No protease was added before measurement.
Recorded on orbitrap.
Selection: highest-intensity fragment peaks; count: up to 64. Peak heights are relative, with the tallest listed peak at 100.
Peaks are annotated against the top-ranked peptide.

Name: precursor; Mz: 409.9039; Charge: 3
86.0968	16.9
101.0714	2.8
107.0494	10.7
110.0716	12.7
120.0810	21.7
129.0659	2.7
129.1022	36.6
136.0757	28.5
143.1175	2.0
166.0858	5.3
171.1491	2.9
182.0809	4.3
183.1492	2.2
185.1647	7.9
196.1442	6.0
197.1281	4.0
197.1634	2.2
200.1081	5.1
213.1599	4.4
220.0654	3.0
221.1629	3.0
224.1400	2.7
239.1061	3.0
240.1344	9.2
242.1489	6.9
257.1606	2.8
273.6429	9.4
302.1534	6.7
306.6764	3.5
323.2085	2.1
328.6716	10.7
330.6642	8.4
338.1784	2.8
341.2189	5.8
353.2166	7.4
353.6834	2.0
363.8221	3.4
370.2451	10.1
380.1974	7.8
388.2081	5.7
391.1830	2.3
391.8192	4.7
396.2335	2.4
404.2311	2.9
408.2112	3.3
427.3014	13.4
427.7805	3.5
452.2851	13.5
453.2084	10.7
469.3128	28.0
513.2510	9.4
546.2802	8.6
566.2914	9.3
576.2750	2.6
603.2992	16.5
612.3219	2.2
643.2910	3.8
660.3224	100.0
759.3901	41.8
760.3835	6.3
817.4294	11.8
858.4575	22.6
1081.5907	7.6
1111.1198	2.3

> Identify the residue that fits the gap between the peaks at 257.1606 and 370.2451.
The peaks are 113.0845 apart, matching leucine or isoleucine (L/I) with residue mass 113.0841.

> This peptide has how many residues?
11 residues.

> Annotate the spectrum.
660.3224 y6 | 759.3901 y7 | 469.3128 b4 | 858.4575 y8 | 120.0810 b2-H2O^2 | 86.0968 imm(L/I) | 603.2992 y5 | 452.2851 b4-NH3 | 110.0716 imm(H) | 370.2451 b3 | 273.6429 y4^2 | 240.1344 b2-NH3 | 546.2802 y4 | 330.6642 y6^2 | 185.1647 int IV-CO | 380.1974 y7^2 | 1081.5907 y10-H2O | 353.2166 b3-NH3 | 242.1489 int QI | 302.1534 y5^2 | 341.2189 int QIV | 166.0858 y1 | 213.1599 int IV | 643.2910 y6-NH3 | 408.2112 int GGHR | 404.2311 prec-NH3^3 | 101.0714 imm(Q) | 257.1606 b2

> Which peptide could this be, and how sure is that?
#1 KQIVVGGHRSF 0.99

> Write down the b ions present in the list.
b2, b3 and b4.

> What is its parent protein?
Protein GREB1 (GREB1, Q4ZG55), residues 1767 to 1777.